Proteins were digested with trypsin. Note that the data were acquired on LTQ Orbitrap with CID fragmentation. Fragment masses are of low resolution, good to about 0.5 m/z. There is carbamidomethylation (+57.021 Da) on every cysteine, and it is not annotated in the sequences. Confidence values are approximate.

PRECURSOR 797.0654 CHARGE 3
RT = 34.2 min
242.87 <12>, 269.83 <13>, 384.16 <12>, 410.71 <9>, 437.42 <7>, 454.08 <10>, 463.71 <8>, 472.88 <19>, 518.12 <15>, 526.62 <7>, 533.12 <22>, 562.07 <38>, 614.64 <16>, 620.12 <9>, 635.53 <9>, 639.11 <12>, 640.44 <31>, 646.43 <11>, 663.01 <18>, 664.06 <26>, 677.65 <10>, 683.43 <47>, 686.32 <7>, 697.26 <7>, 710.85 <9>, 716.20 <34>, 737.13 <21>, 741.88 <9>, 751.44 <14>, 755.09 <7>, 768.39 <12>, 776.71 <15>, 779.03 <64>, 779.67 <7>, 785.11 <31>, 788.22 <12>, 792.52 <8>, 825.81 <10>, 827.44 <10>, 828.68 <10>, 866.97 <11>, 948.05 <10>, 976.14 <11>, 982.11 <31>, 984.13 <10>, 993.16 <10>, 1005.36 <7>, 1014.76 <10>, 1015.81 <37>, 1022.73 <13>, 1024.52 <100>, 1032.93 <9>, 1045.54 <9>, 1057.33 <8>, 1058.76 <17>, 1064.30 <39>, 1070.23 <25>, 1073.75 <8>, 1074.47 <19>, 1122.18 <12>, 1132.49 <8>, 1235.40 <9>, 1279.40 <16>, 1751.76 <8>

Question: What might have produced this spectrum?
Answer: EIVPSLM[Oxidation]EKFEYSSIM[Oxidation]QTPK - 0.99

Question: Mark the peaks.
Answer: 1024.52 is y(17) 2+, 683.43 is y(17) 3+, 785.11 is b(13) 2+, 1074.47 is y(18) 2+, 768.39 is b(7)-H2O, 1122.18 is b(19) 2+, 976.14 is y(16) 2+, 866.97 is y(14)-H2O 2+, 741.88 is b(12) 2+, 620.12 is y(5), 410.71 is y(7) 2+, 1073.75 is b(18) 2+, 1751.76 is b(15)-H2O

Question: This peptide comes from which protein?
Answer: Large ribosomal subunit protein uL5 (rplE, A0A2T5IP92), residues 11 to 30.

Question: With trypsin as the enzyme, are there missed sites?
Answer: 1, namely after K9.